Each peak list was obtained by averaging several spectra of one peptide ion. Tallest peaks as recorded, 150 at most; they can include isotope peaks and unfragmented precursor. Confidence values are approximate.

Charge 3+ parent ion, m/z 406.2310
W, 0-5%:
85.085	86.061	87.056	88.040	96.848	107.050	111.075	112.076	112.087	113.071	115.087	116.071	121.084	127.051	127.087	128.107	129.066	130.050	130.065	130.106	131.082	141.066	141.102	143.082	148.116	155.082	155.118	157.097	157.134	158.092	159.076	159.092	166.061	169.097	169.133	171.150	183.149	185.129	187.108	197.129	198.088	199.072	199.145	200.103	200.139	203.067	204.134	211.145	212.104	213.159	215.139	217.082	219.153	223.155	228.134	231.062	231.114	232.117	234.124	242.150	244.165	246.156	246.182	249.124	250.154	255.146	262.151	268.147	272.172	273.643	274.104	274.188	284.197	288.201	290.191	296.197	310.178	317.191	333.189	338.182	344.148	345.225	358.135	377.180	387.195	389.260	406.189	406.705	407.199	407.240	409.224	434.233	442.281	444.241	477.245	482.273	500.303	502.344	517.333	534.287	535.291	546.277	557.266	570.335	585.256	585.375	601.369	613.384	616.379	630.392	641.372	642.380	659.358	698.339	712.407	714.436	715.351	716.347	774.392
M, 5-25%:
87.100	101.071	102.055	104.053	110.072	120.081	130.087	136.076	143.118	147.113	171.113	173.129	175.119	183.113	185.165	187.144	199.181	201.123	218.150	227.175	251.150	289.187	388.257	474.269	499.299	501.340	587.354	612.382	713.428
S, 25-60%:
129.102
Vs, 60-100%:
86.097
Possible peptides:
  ILTGDSELVAAK [secure, 99%]
PTMs: none
Monoisotopic mass: 1215.6711 Da
Explained intensity: 39%
Species: Escherichia coli
Residues whose order the peaks leave open: T3-E7
Peak assignments:
  86.097 immonium L/I
  87.100 immonium L/I 13C
  88.040 immonium D
  102.055 immonium E
  129.102 y1-H2O
  130.087 y1-NH3
  147.113 y1
  148.116 y1 13C
  199.181 a2
  200.139 y2-H2O
  201.123 y2-NH3
  218.150 y2
  219.153 y2 13C
  227.175 b2
  242.150 int VAA
  274.104 int TGD
  284.197 int LVA
  289.187 y3
  290.191 y3 13C
  388.257 y4
  389.260 y4 13C
  501.340 y5
  502.344 y5 13C
  698.339 b7-H2O

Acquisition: Sample: Escherichia coli. The experiment used HCD for fragmentation.